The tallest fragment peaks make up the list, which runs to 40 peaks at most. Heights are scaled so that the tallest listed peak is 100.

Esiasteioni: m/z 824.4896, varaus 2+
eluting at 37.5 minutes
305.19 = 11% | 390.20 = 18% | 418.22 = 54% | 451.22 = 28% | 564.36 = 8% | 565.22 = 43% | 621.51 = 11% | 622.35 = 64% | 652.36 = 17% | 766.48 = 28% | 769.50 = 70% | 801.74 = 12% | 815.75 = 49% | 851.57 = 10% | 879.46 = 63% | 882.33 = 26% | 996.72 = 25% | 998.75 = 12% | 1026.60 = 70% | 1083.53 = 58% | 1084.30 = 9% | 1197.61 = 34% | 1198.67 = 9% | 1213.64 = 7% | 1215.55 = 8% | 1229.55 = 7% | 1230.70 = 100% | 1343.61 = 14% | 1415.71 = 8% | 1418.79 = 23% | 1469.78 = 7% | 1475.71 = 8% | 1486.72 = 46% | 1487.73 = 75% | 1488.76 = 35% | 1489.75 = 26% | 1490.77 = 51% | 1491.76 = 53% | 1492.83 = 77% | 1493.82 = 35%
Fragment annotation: 451.22 -> y1+ | 622.35 -> y3+ | 769.50 -> y4+ | 882.33 -> y5+ | 996.72 -> y6+ | 1083.53 -> y7+ | 1230.70 -> y8+ | 418.22 -> b1+ | 652.36 -> b3+ | 766.48 -> b4+ | 879.46 -> b5+ | 1026.60 -> b6+ | 1197.61 -> b8+ | 1213.64 -> y8-NH3+ | 390.20 -> a1+ | 851.57 -> a5+ | 565.22 -> y2+ or b2+ | 815.75 -> precursor-H2O++ | 1198.67 -> b8+ isotope
First choice: (+304.21)-LFSNLFGNK(+304.21) 99%
PTMs: an iTRAQ 8-plex tag on the N-terminus and an iTRAQ 8-plex tag on K9
Theoretical neutral mass: 1646.9606 Da
Backbone bonds with an ion: 7 of 8
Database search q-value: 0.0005
Residues the ladder does not order: G7-N8

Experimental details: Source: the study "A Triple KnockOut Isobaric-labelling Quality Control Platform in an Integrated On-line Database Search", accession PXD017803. organism=Saccharomyces cerevisiae. Digest: trypsin. The method of fragmentation was CID. MS2 resolution: low (0.5 m/z tolerance).